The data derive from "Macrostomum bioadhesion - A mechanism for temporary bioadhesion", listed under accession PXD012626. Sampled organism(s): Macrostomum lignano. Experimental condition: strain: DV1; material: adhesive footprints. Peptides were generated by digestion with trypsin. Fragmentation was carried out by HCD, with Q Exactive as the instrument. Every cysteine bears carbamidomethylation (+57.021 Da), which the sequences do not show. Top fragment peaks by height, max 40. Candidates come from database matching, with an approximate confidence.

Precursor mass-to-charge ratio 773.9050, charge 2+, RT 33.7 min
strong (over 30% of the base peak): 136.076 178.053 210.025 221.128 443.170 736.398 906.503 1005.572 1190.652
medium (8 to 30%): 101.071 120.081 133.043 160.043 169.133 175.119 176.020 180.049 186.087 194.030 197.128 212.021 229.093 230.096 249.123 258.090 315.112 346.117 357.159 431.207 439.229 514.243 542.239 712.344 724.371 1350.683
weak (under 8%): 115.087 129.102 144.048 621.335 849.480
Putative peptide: VPCGQVGIPTVYTR
Conf.: almost certain
Modified residues: only the fixed ones | Formula: C68H111N19O20S | Calculated monoisotopic mass: 1545.7973 Da | Explained intensity: 62% | Neutral mass: 1545.795 Da
Identified fragments: {"101.071": "imm(Q)", "133.043": "imm(C(cam))", "136.076": "imm(Y)", "169.133": "a2", "175.119": "y1", "186.087": "internal GQ", "197.128": "b2", "230.096": "internal PC-CO", "258.090": "internal PC", "315.112": "internal PCG", "346.117": "internal CGQ", "357.159": "b3", "439.229": "y3", "443.170": "internal PCGQ", "514.243": "a5", "542.239": "b5", "621.335": "y5-H2O", "724.371": "y13^2+", "736.398": "y6", "849.480": "y7", "906.503": "y8", "1005.572": "y9", "1190.652": "y11", "1350.683": "y12"}